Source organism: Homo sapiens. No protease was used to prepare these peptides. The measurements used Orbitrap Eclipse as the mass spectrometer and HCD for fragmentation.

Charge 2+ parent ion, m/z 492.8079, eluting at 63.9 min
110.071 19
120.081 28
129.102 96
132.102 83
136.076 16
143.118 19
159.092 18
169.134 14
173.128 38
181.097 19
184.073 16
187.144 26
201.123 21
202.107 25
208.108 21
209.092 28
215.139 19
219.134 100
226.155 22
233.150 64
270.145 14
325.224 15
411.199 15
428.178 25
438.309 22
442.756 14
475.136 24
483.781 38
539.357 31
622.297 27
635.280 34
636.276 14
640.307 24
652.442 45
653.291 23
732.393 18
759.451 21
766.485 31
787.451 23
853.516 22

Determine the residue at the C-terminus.
Leucine or isoleucine, L/I.

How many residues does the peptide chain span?
9 residues long.

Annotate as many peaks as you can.
132.102,y1
219.134,y2
226.155,b2
325.224,b3
438.309,b4
539.357,b5
652.442,b6
766.485,b7
853.516,b8
201.123,y2-18

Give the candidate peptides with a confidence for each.
KPVLTINSI
Probability: 99%

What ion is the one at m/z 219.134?
That peak, m/z 219.134, is y2: the last 2 residues (SI), charge 1+.

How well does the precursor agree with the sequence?
The expected m/z is 492.8080, making the error -0.3 ppm.

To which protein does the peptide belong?
NEDD8-conjugating enzyme Ubc12 (UBE2M, P61081), residues 120 to 128.